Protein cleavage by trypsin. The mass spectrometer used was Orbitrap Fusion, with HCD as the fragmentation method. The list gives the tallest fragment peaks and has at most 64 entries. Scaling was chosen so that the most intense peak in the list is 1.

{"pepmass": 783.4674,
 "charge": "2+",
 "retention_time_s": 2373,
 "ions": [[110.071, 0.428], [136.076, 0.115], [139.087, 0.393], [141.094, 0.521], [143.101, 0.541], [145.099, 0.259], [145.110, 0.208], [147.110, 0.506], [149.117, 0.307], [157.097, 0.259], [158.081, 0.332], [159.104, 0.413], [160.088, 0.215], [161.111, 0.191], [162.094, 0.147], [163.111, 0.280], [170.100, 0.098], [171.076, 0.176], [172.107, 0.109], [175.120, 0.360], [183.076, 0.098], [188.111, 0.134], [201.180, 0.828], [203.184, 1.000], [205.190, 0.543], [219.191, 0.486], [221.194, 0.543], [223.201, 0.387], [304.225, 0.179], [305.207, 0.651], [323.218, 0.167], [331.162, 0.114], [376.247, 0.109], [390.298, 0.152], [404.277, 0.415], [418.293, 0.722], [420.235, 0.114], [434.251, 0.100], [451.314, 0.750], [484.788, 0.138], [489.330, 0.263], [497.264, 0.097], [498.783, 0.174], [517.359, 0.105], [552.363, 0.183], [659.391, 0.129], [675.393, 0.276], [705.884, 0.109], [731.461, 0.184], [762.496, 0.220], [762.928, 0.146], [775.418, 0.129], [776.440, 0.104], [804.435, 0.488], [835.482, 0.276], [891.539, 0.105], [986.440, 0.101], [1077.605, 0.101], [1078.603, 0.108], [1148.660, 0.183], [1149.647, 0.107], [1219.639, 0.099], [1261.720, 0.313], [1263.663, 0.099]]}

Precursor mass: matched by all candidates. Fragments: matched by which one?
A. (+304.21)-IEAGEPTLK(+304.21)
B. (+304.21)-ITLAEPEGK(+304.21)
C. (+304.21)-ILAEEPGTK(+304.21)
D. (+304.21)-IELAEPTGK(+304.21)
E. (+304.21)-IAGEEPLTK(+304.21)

E, i.e. (+304.21)-IAGEEPLTK(+304.21).

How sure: very high, 99%
Peaks accounted for: {"y1": 451.314, "y2": 552.363, "y4": 762.496, "y5": 891.539, "y7": 1077.605, "b1": 418.293, "b2": 489.330, "b4": 675.393, "b5": 804.435, "a1": 390.298, "a5": 776.440, "y7+i": 1078.603}